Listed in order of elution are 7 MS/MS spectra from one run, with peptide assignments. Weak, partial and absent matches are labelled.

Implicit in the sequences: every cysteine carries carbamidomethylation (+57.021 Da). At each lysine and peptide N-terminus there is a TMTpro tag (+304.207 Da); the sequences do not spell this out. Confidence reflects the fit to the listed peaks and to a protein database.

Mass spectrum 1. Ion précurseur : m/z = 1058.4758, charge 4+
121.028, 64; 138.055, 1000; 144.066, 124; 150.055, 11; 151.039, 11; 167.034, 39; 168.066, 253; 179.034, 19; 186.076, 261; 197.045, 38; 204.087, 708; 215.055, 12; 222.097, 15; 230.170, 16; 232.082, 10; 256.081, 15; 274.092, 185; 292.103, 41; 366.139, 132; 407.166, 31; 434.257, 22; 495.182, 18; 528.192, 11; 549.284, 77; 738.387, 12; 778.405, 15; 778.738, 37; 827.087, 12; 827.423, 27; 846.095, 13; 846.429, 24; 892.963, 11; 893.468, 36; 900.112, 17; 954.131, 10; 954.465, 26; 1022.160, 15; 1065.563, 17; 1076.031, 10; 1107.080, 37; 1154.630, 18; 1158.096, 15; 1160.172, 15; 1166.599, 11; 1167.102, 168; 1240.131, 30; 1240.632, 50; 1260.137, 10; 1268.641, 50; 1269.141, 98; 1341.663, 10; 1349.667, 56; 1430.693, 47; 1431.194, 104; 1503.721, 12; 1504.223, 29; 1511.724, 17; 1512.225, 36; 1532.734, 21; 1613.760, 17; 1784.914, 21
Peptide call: EDALN[Glycan:HexNAc5Hex4Fuc1NeuAc1]ETRESETK
Certainty: 90%
Assigned peaks:
121.028, 64 [unknown]; 138.055, 1000 [ox HexNAc fragment]; 144.066, 124 [ox HexNAc fragment]; 150.055, 11 [unknown]; 151.039, 11 [unknown]; 167.034, 39 [unknown]; 168.066, 253 [ox HexNAc-2H2O]; 179.034, 19 [unknown]; 186.076, 261 [ox HexNAc-H2O]; 197.045, 38 [unknown]; 204.087, 708 [ox HexNAc]; 215.055, 12 [unknown]; 222.097, 15 [unknown]; 230.170, 16 [unknown]; 232.082, 10 [unknown]; 256.081, 15 [unknown]; 274.092, 185 [ox NeuAc-H2O]; 292.103, 41 [ox NeuAc]; 366.139, 132 [ox HexHexNAc]; 407.166, 31 [unknown]; 434.257, 22 [b1]; 495.182, 18 [unknown]; 528.192, 11 [ox Hex2HexNAc]; 549.284, 77 [b2]; 738.387, 12 [unknown]; 778.405, 15 [Y1+++]; 778.738, 37 [Y1+++ iso1]; 827.087, 12 [Y1+Fuc+++]; 827.423, 27 [Y1+Fuc+++ iso1]; 846.095, 13 [Y2+++]; 846.429, 24 [Y2+++ iso1]; 892.963, 11 [unknown]; 893.468, 36 [unknown]; 900.112, 17 [Y3+++]; 954.131, 10 [Y4+++]; 954.465, 26 [Y4+++ iso1]; 1022.160, 15 [unknown]; 1065.563, 17 [Y0++]; 1076.031, 10 [unknown]; 1107.080, 37 [unknown]; 1154.630, 18 [y7]; 1158.096, 15 [unknown]; 1160.172, 15 [unknown]; 1166.599, 11 [unknown]; 1167.102, 168 [Y1++]; 1240.131, 30 [Y1+Fuc++]; 1240.632, 50 [Y1+Fuc++ iso1]; 1260.137, 10 [unknown]; 1268.641, 50 [Y2++]; 1269.141, 98 [Y2++ iso1]; 1341.663, 10 [Y2+Fuc++]; 1349.667, 56 [Y3++]; 1430.693, 47 [Y4++]; 1431.194, 104 [Y4++ iso1]; 1503.721, 12 [unknown]; 1504.223, 29 [unknown]; 1511.724, 17 [Y5++]; 1512.225, 36 [Y5++ iso1]; 1532.734, 21 [unknown]; 1613.760, 17 [unknown]; 1784.914, 21 [unknown]

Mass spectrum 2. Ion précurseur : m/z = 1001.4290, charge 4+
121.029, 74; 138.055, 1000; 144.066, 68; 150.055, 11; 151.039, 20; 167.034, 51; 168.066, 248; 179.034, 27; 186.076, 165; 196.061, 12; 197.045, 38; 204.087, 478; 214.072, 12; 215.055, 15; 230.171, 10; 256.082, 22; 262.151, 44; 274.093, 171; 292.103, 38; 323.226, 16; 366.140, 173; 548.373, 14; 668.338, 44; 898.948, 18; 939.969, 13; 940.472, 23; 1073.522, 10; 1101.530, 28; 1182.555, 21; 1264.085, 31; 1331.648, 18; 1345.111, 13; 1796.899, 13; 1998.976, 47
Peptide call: FEN[Glycan:HexNAc4Hex5NeuAc2]QTGFPPPDSR selected as M+2
Certainty: 90%
Assigned peaks:
121.029, 74 [unknown]; 138.055, 1000 [ox HexNAc fragment]; 144.066, 68 [ox HexNAc fragment]; 150.055, 11 [unknown]; 151.039, 20 [unknown]; 167.034, 51 [unknown]; 168.066, 248 [ox HexNAc-2H2O]; 179.034, 27 [unknown]; 186.076, 165 [ox HexNAc-H2O]; 196.061, 12 [unknown]; 197.045, 38 [unknown]; 204.087, 478 [ox HexNAc]; 214.072, 12 [unknown]; 215.055, 15 [unknown]; 230.171, 10 [unknown]; 256.082, 22 [unknown]; 262.151, 44 [y2]; 274.093, 171 [ox NeuAc-H2O]; 292.103, 38 [ox NeuAc]; 323.226, 16 [unknown]; 366.140, 173 [ox HexHexNAc]; 548.373, 14 [unknown]; 668.338, 44 [y6]; 898.948, 18 [unknown]; 939.969, 13 [unknown]; 940.472, 23 [unknown]; 1073.522, 10 [unknown]; 1101.530, 28 [y10]; 1182.555, 21 [Y3++]; 1264.085, 31 [unknown]; 1331.648, 18 [unknown]; 1345.111, 13 [unknown]; 1796.899, 13 [unknown]; 1998.976, 47 [Y1]

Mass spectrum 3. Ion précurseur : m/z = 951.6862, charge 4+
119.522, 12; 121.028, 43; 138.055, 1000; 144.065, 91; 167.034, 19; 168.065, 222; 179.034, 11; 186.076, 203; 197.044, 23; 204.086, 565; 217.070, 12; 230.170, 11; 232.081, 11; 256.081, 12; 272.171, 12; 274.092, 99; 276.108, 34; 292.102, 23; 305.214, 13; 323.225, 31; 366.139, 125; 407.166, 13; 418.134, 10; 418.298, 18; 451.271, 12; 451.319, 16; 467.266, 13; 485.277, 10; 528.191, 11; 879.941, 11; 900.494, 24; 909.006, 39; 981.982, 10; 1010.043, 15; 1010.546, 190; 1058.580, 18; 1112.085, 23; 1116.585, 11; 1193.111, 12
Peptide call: not identified

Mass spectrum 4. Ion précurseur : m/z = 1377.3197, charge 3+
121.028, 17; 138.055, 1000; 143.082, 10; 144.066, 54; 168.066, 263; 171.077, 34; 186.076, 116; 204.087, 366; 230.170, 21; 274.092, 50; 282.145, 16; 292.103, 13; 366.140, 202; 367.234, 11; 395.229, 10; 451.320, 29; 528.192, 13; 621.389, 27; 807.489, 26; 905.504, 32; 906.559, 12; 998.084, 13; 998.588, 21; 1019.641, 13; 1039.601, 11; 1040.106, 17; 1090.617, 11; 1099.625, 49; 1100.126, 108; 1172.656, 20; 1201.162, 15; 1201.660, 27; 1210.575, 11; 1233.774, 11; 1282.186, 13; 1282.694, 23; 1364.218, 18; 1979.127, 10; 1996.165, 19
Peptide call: EVNDTLLVNELK carrying about 2134 Da of N-glycan of unsettled composition, taking the precursor as the M+1 isotope peak
Certainty: 90%
Assigned peaks:
121.028, 17 [unknown]; 138.055, 1000 [ox HexNAc fragment]; 143.082, 10 [unknown]; 144.066, 54 [ox HexNAc fragment]; 168.066, 263 [ox HexNAc-2H2O]; 171.077, 34 [unknown]; 186.076, 116 [ox HexNAc-H2O]; 204.087, 366 [ox HexNAc]; 230.170, 21 [unknown]; 274.092, 50 [unknown]; 282.145, 16 [unknown]; 292.103, 13 [unknown]; 366.140, 202 [ox HexHexNAc]; 367.234, 11 [unknown]; 395.229, 10 [unknown]; 451.320, 29 [y1]; 528.192, 13 [ox Hex2HexNAc]; 621.389, 27 [unknown]; 807.489, 26 [y4]; 905.504, 32 [unknown]; 906.559, 12 [y5]; 998.084, 13 [Y0++]; 998.588, 21 [Y0++ iso1]; 1019.641, 13 [y6]; 1039.601, 11 [unknown]; 1040.106, 17 [unknown]; 1090.617, 11 [unknown]; 1099.625, 49 [Y1++]; 1100.126, 108 [Y1++ iso1]; 1172.656, 20 [Y1+Fuc++]; 1201.162, 15 [Y2++]; 1201.660, 27 [Y2++ iso1]; 1210.575, 11 [unknown]; 1233.774, 11 [y8]; 1282.186, 13 [Y3++]; 1282.694, 23 [Y3++ iso1]; 1364.218, 18 [unknown]; 1979.127, 10 [unknown]; 1996.165, 19 [unknown]

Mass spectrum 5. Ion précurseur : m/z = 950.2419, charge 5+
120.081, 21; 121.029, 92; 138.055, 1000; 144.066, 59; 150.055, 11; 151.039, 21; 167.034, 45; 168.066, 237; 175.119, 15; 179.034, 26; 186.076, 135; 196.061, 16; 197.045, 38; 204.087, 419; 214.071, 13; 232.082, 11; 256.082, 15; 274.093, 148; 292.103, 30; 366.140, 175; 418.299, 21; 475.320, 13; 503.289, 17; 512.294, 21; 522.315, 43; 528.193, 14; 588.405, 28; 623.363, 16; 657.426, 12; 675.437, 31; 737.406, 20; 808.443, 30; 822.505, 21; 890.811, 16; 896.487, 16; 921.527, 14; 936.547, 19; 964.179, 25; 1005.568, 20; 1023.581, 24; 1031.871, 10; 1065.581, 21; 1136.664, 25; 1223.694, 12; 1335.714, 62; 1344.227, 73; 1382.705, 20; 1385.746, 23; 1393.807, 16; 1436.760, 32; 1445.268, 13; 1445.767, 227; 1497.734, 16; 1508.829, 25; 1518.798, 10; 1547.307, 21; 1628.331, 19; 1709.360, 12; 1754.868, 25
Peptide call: LGLSFNSISAVDN[Glycan:HexNAc4Hex5Fuc1NeuAc1]GSLANTPHLR
Certainty: 90%
Assigned peaks:
120.081, 21 [imm F]; 121.029, 92 [unknown]; 138.055, 1000 [ox HexNAc fragment]; 144.066, 59 [ox HexNAc fragment]; 150.055, 11 [unknown]; 151.039, 21 [unknown]; 167.034, 45 [unknown]; 168.066, 237 [ox HexNAc-2H2O]; 175.119, 15 [y1]; 179.034, 26 [unknown]; 186.076, 135 [ox HexNAc-H2O]; 196.061, 16 [unknown]; 197.045, 38 [unknown]; 204.087, 419 [ox HexNAc]; 214.071, 13 [unknown]; 232.082, 11 [unknown]; 256.082, 15 [unknown]; 274.093, 148 [ox NeuAc-H2O]; 292.103, 30 [ox NeuAc]; 366.140, 175 [ox HexHexNAc]; 418.299, 21 [b1]; 475.320, 13 [b2]; 503.289, 17 [unknown]; 512.294, 21 [unknown]; 522.315, 43 [y4]; 528.193, 14 [ox Hex2HexNAc]; 588.405, 28 [b3]; 623.363, 16 [y5]; 657.426, 12 [b4-H2O]; 675.437, 31 [b4]; 737.406, 20 [y6]; 808.443, 30 [y7]; 822.505, 21 [b5]; 890.811, 16 [unknown]; 896.487, 16 [Y0+++]; 921.527, 14 [y8]; 936.547, 19 [b6]; 964.179, 25 [Y1+++]; 1005.568, 20 [b7-H2O]; 1023.581, 24 [b7]; 1031.871, 10 [Y2+++]; 1065.581, 21 [y10]; 1136.664, 25 [b8]; 1223.694, 12 [b9]; 1335.714, 62 [unknown]; 1344.227, 73 [Y0++]; 1382.705, 20 [unknown]; 1385.746, 23 [unknown]; 1393.807, 16 [b11]; 1436.760, 32 [unknown]; 1445.268, 13 [unknown]; 1445.767, 227 [Y1++]; 1497.734, 16 [unknown]; 1508.829, 25 [b12]; 1518.798, 10 [Y1+Fuc++]; 1547.307, 21 [Y2++]; 1628.331, 19 [Y3++]; 1709.360, 12 [Y4++]; 1754.868, 25 [unknown]

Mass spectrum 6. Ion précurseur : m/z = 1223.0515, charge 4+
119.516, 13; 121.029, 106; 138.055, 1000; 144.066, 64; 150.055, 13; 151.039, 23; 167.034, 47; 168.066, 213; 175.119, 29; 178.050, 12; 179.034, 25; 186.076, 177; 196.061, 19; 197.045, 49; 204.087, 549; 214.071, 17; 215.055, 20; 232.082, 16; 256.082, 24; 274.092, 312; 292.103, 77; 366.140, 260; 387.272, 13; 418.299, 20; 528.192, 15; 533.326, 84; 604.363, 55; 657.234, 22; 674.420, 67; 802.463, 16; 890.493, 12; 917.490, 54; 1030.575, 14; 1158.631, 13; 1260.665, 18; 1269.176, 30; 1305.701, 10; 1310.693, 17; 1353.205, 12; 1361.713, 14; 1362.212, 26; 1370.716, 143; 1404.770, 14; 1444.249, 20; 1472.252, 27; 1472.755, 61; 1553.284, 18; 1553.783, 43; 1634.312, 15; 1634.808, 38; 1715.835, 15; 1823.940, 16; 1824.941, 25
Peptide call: not identified

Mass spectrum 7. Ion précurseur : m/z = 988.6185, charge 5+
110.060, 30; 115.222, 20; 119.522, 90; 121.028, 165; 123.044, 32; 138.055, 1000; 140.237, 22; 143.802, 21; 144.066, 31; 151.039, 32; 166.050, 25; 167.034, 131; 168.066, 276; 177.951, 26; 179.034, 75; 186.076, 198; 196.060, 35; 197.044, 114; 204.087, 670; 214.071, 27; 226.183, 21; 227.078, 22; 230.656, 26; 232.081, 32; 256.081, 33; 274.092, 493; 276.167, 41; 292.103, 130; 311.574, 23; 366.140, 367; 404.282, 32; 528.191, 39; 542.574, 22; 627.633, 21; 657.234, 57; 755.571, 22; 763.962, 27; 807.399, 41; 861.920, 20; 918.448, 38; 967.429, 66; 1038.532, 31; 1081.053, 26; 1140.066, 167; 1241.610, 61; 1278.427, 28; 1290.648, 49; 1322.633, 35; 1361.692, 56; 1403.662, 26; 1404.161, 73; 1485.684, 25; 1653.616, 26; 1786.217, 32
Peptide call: VCQDCPLLAPLN[Glycan:HexNAc5Hex6NeuAc3]DTR selected as M+2
Certainty: 90%
Assigned peaks:
110.060, 30 [unknown]; 115.222, 20 [unknown]; 119.522, 90 [unknown]; 121.028, 165 [unknown]; 123.044, 32 [unknown]; 138.055, 1000 [ox HexNAc fragment]; 140.237, 22 [unknown]; 143.802, 21 [unknown]; 144.066, 31 [ox HexNAc fragment]; 151.039, 32 [unknown]; 166.050, 25 [unknown]; 167.034, 131 [unknown]; 168.066, 276 [ox HexNAc-2H2O]; 177.951, 26 [unknown]; 179.034, 75 [unknown]; 186.076, 198 [ox HexNAc-H2O]; 196.060, 35 [unknown]; 197.044, 114 [unknown]; 204.087, 670 [ox HexNAc]; 214.071, 27 [unknown]; 226.183, 21 [unknown]; 227.078, 22 [unknown]; 230.656, 26 [unknown]; 232.081, 32 [unknown]; 256.081, 33 [unknown]; 274.092, 493 [ox NeuAc-H2O]; 276.167, 41 [y2]; 292.103, 130 [ox NeuAc]; 311.574, 23 [unknown]; 366.140, 367 [ox HexHexNAc]; 404.282, 32 [b1]; 528.191, 39 [ox Hex2HexNAc]; 542.574, 22 [unknown]; 627.633, 21 [unknown]; 657.234, 57 [ox HexHexNAcNeuAc]; 755.571, 22 [unknown]; 763.962, 27 [unknown]; 807.399, 41 [b4]; 861.920, 20 [unknown]; 918.448, 38 [unknown]; 967.429, 66 [b5]; 1038.532, 31 [Y0++]; 1081.053, 26 [unknown]; 1140.066, 167 [Y1++]; 1241.610, 61 [Y2++]; 1278.427, 28 [unknown]; 1290.648, 49 [b8]; 1322.633, 35 [Y3++]; 1361.692, 56 [b9]; 1403.662, 26 [Y4++]; 1404.161, 73 [Y4++ iso1]; 1485.684, 25 [unknown]; 1653.616, 26 [unknown]; 1786.217, 32 [unknown]

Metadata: The sample was prepared from Homo sapiens. Sample details: material: aortic valve leaflet; extract: guanidine HCl extract, glycopeptide enriched (HILIC-Z); multiplexed groups: control valve, noncalcified and calcified regions of diseased valve, pooled reference. The protein sample was treated with trypsin for digestion. Fragmentation by HCD; spectra measured on Orbitrap Ascend.